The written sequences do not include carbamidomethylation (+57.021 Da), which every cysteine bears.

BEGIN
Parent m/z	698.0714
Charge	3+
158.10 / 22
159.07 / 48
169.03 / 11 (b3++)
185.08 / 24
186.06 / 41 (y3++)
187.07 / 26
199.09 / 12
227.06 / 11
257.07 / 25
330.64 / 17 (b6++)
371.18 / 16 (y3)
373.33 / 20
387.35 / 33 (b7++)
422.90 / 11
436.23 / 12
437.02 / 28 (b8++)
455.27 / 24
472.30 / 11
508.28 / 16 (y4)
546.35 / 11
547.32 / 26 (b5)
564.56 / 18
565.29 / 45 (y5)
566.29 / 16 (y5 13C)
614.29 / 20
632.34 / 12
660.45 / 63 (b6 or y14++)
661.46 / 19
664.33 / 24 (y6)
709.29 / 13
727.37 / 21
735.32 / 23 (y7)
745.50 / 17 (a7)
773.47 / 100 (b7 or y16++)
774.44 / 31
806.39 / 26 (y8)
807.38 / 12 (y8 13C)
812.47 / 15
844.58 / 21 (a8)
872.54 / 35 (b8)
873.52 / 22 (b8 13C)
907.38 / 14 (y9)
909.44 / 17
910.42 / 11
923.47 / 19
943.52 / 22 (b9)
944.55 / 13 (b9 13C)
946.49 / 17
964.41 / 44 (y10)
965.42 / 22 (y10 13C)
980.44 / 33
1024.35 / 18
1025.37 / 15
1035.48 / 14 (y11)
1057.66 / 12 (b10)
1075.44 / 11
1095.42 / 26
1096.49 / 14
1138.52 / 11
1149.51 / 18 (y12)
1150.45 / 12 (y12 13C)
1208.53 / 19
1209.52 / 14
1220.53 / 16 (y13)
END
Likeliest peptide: GR[Label:13C(6)15N(4)]LPLLLVANAGTAAVGHTDK[Label:13C(6)15N(2)] - almost certain
Cleavages seen: 15 of 20
Precursor neutral mass: 2091.192 Da
Residues whose order the peaks leave open: G1-L3, P4-L5, T19-K21

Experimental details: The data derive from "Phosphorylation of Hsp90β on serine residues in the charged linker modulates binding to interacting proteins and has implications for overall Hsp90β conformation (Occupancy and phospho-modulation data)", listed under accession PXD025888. The sample comes from Homo sapiens. Recorded on Orbitrap Fusion. Expect fragment mass errors of up to 0.5 m/z.